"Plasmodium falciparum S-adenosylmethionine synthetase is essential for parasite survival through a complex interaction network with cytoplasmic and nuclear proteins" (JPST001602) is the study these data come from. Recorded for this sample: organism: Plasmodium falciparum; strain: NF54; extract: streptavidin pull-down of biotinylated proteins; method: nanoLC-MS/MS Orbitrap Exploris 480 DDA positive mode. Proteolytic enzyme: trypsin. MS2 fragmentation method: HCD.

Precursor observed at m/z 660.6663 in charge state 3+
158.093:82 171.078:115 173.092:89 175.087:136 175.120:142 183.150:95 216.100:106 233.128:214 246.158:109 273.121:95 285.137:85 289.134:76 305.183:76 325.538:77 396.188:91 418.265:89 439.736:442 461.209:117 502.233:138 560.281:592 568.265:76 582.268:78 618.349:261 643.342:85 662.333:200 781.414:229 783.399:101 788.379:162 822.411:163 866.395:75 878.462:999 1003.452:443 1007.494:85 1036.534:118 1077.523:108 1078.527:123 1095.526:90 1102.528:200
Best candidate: TNC(cam)KPSLSDVPYAEISAK
Confidence: 90%
Calculated monoisotopic mass: 1978.9670 Da | Intensity explained: 48% | Bond coverage: 7 of 17 | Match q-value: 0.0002 | Measured neutral mass: 1978.977 Da | Order not fixed by the main ion series: T1-N2, C3-D9, A13-E14, S16-K18
Fragment ions:
158.093 82 none
171.078 115 none
173.092 89 none
175.087 136 none
175.120 142 none
183.150 95 none
216.100 106 b2
233.128 214 none
246.158 109 none
273.121 95 none
285.137 85 none
289.134 76 internal C(cam)K
305.183 76 y3
325.538 77 none
396.188 91 none
418.265 89 y4
439.736 442 y8(2+)
461.209 117 internal PYAE
502.233 138 b9(2+)
560.281 592 none
568.265 76 none
582.268 78 none
618.349 261 y6
643.342 85 none
662.333 200 none
781.414 229 y7
783.399 101 none
788.379 162 none
822.411 163 none
866.395 75 none
878.462 999 y8
1003.452 443 b9
1007.494 85 none
1036.534 118 none
1077.523 108 none
1078.527 123 none
1095.526 90 none
1102.528 200 b10